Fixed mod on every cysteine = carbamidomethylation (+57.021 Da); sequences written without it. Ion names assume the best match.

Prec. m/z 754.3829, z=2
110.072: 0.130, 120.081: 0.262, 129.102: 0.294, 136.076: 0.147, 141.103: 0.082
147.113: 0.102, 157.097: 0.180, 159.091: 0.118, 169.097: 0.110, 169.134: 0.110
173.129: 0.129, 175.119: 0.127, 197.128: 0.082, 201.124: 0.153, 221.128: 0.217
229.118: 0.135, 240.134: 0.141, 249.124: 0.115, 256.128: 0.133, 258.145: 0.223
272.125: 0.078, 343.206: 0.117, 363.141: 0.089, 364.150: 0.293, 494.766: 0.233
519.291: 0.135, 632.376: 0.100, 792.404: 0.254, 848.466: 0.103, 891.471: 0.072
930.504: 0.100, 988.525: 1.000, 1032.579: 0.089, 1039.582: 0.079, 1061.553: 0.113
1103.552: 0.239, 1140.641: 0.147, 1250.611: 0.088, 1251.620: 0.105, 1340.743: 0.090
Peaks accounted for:
175.12 → y1 +R
519.29 → y5
632.38 → y6 +L
792.40 → y7 +C
891.47 → y8 +V
988.53 → y9 +P
494.77 → y9^2
1103.55 → y10 +D
1250.61 → y11 +F
157.10 → b2 +GV
258.15 → b3 +T
240.13 → b3-18
129.10 → a2
169.13 → internal-PV-28
173.13 → internal-VT-28
197.13 → internal-PV
201.12 → internal-VT
221.13 → internal-TF-28
249.12 → internal-TF
364.15 → internal-TFD
120.08 → imm F
1251.62 → y11+i
Peptide candidates:
- GVTFDPVCLSGISR	0.99
Mass error: +0.8 ppm; Bond coverage: 9 of 13; Protein: Protein-glucosylgalactosylhydroxylysine glucosidase (PGGHG, Q32M88); Organism: Homo sapiens; Neutral mass: 1506.751 Da; Stretches of unproven order: G1-V2, S10-S13

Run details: The sample under study is from Homo sapiens. Experimental condition: run type: fraction series; strain: Hep3B; material: cells; health: hepatocellular carcinoma; method: Q Exactive, data-dependent LC-MS/MS; fraction: fraction 12. Fragmentation was done with HCD.